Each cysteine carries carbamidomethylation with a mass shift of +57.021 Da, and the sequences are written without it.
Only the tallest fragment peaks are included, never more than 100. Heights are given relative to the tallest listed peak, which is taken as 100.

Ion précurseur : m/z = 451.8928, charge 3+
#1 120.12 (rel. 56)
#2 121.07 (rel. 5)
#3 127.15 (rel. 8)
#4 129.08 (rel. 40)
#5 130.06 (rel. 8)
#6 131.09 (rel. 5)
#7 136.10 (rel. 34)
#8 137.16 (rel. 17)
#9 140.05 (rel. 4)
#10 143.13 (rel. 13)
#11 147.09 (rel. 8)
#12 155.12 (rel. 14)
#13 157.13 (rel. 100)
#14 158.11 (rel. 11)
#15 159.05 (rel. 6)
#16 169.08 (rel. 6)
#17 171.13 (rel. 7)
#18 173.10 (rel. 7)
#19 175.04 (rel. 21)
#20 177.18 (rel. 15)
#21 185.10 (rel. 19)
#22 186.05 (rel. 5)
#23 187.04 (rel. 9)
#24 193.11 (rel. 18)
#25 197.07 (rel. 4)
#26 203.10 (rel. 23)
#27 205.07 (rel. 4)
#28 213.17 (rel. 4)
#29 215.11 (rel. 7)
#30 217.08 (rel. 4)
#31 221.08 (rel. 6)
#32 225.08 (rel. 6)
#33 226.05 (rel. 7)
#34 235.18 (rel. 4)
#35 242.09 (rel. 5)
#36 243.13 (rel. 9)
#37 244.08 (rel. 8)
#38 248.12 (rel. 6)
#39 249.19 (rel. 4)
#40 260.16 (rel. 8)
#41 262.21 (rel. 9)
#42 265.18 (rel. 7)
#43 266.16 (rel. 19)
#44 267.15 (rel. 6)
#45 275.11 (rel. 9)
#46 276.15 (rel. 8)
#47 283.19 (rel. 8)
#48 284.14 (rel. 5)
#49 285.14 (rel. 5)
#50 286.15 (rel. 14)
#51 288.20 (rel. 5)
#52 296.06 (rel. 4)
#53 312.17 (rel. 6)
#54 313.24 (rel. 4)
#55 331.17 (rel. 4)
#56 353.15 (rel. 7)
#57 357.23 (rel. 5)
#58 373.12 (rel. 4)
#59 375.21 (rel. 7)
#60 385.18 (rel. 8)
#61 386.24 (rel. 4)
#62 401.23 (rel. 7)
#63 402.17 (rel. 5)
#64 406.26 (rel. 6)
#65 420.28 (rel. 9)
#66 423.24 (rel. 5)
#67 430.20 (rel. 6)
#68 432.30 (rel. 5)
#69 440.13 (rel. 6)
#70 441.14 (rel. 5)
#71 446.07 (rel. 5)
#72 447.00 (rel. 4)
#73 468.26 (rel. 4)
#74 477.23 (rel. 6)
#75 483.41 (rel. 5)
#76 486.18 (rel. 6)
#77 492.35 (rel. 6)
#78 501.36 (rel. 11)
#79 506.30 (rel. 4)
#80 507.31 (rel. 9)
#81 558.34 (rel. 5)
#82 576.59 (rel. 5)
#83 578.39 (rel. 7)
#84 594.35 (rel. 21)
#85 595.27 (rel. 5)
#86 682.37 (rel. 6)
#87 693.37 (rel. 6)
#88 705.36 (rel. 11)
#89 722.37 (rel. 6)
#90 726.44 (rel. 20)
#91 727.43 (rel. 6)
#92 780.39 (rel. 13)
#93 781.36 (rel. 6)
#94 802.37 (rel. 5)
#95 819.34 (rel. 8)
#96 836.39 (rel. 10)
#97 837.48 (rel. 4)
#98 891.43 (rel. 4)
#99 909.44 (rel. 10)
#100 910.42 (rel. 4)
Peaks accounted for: 155.12 [y1]; 283.19 [y2]; 420.28 [y3]; 507.31 [y4]; 594.35 [y5]; 722.37 [y6]; 836.39 [y7]; 185.10 [b2]; 265.18 [y2-H2O]; 266.16 [y2-NH3]; 705.36 [y6-NH3]; 157.13 [a2]; 286.15 [a3]; 120.12 [F immonium]; 595.27 [y5 M+1]; 837.48 [y7 M+1]
Candidates, best first: {"AIEGFNQSSHQK(+8.01)": "99%"}
Modified residues: a heavy SILAC label on K12
Calculated monoisotopic mass: 1352.6564 Da
Precursor mass error: +0.1 ppm
Backbone bonds with an ion: 8 of 11
From protein: UDP-N-acetylhexosamine pyrophosphorylase (UAP1, Q16222)
Location: 52-63
Measured neutral mass: 1352.657 Da

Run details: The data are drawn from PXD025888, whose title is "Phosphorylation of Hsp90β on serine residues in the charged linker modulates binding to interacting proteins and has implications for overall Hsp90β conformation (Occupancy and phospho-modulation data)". The sample is from Homo sapiens. The instrument used was Orbitrap Fusion. MS2 resolution: low (0.5 m/z tolerance).